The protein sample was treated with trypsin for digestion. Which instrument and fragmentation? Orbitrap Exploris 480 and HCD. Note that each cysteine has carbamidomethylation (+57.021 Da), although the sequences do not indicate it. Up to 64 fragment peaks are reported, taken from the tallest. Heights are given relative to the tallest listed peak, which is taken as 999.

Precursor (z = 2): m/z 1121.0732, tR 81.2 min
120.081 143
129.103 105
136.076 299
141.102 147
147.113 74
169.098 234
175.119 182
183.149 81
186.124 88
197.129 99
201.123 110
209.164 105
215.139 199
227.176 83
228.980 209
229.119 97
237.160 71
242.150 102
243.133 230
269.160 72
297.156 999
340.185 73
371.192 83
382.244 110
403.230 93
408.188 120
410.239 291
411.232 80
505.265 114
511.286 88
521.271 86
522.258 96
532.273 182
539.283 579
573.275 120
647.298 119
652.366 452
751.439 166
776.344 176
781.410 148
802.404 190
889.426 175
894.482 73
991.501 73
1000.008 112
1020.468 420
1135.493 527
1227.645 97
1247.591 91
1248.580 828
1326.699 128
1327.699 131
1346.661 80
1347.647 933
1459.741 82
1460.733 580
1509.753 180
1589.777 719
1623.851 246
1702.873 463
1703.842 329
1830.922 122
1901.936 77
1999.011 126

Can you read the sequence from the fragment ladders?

In neutral form, the 2+ precursor at m/z 1121.0732 has a mass of 2240.132 Da.

y ions read from the C-terminal end; the starting point is water plus a proton (19.018):
y ion 403.230: +384.212 = residues left unassigned
y ion 532.273: +129.043 = E
y ion 647.298: +115.025 = D
y ion 776.344: +129.046 = E
y ion 889.426: +113.082 = L/I
y ion 1020.468: +131.042 = M
y ion 1135.493: +115.025 = D
y ion 1248.580: +113.087 = L/I
y ion 1347.647: +99.067 = V
y ion 1460.733: +113.086 = L/I
y ion 1589.777: +129.044 = E
y ion 1702.873: +113.096 = L/I
y ion 1830.922: +128.049 = Q
y ion 1999.011: +168.089 = possibly A + P (order not shown)
Step from the last y ion to MH+: 242.13 = possibly E + L/I, or K + N (order not shown)

Take a proton (1.007) as the start and read the b series from the N-terminus:
b2 243.133: +242.126 = possibly E + L/I, or K + N (order not shown)
b3 340.185: +97.052 = P
b5 539.283: +199.098 = possibly A + Q (order not shown)
b6 652.366: +113.083 = L/I
b7 781.410: +129.044 = E

Across the two ladders, b 340.185 to the complement of y 1830.922: 71.04 = A

Together the steps give [gap 242.126]PAQLELVLDMLEDE[gap 384.212], with each open stretch written as its mass. Read L as L or I.

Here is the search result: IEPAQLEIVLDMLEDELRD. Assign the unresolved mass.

Gap 242.126 -> IE (242.127)
Gap 384.212 -> LRD (384.212)
The whole peptide comes to 2240.125 Da, against 2240.132 measured.

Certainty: secure, 99%
Labelled peaks: int(PA-CO) (141.102) | int(PA) (169.098) | int(LD-CO) (201.123) | a(2) (215.139) | int(LD) (229.119) | int(QL) (242.150) | b(2) (243.133) | int(PAQ) (297.156) | b(3) (340.185) | int(QLE) (371.192) | y(3) (403.230) | int(PAQL) (410.239) | a(5) (511.286) | b(5)-H2O (521.271) | b(5)-NH3 (522.258) | y(4) (532.273) | b(5) (539.283) | y(5) (647.298) | b(6) (652.366) | y(6) (776.344) | b(7) (781.410) | y(7) (889.426) | y(17)-NH3++ (991.501) | y(17)++ (1000.008) | y(8) (1020.468) | y(9) (1135.493) | y(10) (1248.580) | y(11) (1347.647) | y(12) (1460.733) | y(13) (1589.777) | y(14) (1702.873) | y(15) (1830.922) | y(17) (1999.011)